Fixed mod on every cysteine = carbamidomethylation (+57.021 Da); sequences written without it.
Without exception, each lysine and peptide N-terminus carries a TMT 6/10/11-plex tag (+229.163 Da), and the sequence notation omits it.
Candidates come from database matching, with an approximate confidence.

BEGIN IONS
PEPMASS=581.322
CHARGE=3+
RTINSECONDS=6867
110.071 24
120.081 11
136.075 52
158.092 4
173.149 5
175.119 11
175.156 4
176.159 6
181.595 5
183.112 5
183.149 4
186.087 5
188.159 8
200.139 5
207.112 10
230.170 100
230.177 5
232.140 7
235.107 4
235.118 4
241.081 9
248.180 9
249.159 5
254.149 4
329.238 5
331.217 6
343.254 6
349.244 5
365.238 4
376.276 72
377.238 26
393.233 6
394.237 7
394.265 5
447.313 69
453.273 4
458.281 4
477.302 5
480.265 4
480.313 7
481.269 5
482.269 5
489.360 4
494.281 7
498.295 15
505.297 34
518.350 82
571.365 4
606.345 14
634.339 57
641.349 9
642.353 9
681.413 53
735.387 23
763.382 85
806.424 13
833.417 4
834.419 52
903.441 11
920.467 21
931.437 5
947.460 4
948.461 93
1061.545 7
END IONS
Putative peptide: FQEEANLYAAK (0.50); else FQEEANIYAAK (0.50)
Labelled peaks (top candidate): whole tag at 230.170; b6 at 948.461; b4 at 763.382; y3 at 518.350; y1 at 376.276; y2 at 447.313; b3 at 634.339; y4 at 681.413; Imm-Y at 136.075; b5 at 834.419; b2 at 505.297; b1 at 377.238; a4 at 735.387; a6 at 920.467; a3 at 606.345; a5 at 806.424; Imm-F at 120.081; YA-CO internal at 207.112; b7 at 1061.545; a2 at 477.302; b6-NH3 at 931.437; a1 at 349.244; AN internal at 186.087; AN-CO internal at 158.092; YA internal at 235.107

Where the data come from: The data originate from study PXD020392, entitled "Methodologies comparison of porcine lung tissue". Source species: Sus scrofa domesticus. Sample details: material: lung tissue; tmt mix: control and hydrogen sulfide inhalation lung samples; fraction: fraction 4. Digested with trypsin. Acquisition details: instrument Orbitrap Fusion Lumos, fragmentation HCD.